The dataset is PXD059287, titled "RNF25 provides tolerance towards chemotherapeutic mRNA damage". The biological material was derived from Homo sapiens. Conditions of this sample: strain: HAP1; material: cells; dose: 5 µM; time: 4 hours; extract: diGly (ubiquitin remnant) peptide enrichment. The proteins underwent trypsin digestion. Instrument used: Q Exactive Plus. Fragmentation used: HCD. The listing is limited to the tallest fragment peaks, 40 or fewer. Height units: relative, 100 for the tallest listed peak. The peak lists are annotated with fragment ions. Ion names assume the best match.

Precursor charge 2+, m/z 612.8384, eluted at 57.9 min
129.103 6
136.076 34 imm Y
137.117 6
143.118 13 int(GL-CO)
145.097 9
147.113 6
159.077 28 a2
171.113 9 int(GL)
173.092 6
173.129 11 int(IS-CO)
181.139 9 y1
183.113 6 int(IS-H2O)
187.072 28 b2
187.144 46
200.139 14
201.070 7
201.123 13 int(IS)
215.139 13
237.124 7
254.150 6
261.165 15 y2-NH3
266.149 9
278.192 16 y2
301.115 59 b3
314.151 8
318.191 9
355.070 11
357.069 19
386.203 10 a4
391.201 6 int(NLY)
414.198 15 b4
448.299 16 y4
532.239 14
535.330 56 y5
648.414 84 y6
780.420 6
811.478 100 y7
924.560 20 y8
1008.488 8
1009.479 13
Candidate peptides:
#1 DANLYISGLPR(+6.02) 99%
Modifications: a heavy SILAC label on R11 | Formula: C48[13C]6H87N15O17 | Explained intensity: 71% | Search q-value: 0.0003 | Organism: Homo sapiens | Observed mass: 1223.662 Da | Order not shown by the fragments: D1-A2, G8-L9